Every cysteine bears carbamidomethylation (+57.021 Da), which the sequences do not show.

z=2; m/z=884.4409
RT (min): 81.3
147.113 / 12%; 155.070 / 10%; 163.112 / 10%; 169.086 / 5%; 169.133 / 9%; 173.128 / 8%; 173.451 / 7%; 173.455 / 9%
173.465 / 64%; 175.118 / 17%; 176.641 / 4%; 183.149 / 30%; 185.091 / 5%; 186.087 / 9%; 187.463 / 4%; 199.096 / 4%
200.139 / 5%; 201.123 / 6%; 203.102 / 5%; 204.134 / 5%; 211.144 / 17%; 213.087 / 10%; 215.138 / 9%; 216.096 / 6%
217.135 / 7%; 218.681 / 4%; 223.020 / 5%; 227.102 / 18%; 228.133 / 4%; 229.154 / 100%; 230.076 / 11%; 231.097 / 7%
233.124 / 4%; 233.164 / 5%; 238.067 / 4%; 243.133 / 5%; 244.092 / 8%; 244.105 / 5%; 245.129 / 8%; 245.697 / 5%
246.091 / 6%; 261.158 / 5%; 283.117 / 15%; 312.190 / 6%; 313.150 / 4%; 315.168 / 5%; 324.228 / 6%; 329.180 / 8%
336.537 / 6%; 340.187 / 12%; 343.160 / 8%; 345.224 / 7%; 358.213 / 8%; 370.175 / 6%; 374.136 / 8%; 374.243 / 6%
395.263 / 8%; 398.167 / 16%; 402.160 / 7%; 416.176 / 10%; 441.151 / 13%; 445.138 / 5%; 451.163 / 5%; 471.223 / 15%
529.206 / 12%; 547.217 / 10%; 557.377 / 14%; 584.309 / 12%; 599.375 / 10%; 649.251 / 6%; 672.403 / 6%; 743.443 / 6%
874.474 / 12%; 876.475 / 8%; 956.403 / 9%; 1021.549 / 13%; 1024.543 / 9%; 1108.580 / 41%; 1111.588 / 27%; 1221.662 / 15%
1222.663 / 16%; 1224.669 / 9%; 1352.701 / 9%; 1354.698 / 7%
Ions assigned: 1108.580 = y10, 175.118 = y1, 398.167 = b4-18, 1222.663 = y11 isotope, 1221.662 = y11, 557.377 = y5, 1021.549 = y9, 874.474 = y8, 529.206 = b5-18, 213.087 = b2-18, 416.176 = b4, 547.217 = b5, 1352.701 = y12, 345.224 = y3, 231.097 = b2, 743.443 = y7, 672.403 = y6, 203.102 = a2
Leading candidate: ETANMISFMADVIGIR 99%
Modifications: none; Formula: C76H126N20O24S2; Calculated mass: 1766.8695 Da; Mass error: -1.3 ppm; Share of listed intensity explained: 25%; Neutral mass: 1766.867 Da

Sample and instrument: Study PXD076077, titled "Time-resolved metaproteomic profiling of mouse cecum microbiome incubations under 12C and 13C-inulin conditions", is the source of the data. Peptides were produced with trypsin as the protease. The peptide ions were fragmented by HCD; the mass spectrometer was Orbitrap Fusion.